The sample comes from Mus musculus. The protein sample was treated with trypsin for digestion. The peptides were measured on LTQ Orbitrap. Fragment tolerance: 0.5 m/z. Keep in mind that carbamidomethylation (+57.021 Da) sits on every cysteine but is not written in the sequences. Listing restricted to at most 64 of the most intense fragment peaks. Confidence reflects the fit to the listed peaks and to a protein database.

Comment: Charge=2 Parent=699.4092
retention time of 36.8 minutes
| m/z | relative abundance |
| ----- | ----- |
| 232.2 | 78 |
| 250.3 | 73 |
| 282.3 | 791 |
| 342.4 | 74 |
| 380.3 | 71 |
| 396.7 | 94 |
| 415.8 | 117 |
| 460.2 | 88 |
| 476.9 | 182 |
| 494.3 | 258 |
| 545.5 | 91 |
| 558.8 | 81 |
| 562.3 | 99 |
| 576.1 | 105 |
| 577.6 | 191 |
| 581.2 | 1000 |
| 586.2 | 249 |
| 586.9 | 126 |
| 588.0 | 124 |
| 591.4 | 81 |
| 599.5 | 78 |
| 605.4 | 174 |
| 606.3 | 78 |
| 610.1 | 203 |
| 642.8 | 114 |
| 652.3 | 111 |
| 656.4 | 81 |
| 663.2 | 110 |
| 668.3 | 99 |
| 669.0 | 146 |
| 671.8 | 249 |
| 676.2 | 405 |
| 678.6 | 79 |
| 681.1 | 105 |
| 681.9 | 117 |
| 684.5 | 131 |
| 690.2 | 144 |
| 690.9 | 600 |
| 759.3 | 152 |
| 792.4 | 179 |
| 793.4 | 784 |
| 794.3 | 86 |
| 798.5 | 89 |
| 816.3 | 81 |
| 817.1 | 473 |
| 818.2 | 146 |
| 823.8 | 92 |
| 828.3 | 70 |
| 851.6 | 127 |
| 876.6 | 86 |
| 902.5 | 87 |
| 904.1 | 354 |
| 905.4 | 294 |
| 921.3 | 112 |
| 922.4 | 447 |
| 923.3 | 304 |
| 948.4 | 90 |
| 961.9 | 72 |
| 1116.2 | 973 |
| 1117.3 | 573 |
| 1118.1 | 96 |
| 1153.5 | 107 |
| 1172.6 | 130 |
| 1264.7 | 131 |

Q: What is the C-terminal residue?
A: R = arginine.

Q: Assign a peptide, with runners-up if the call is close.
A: LIDK[+6.0201]EVISPDTR[+6.0201]
Confidence: 99%

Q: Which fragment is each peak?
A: y2 282.3, y3-NH3 380.3, y4 494.3, y5 581.2, y10++ 586.2, b5 605.4, b5 isotope 606.3, y11++ 642.8, p-H2O++ 690.2, y7 793.4, y7 isotope 794.3, y8 922.4, y8 isotope 923.3, y10-H2O 1153.5

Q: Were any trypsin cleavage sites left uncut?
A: No missed cleavages.

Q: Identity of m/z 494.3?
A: It is y4 at m/z 494.3: the last 4 residues (PDTR), charge 1+.

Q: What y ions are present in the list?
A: y2, y4, y5, y7, y8, y10 and y11.

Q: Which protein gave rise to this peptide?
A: NADH-cytochrome b5 reductase 3 (Cyb5r3, Q9DCN2), residues 47 to 58.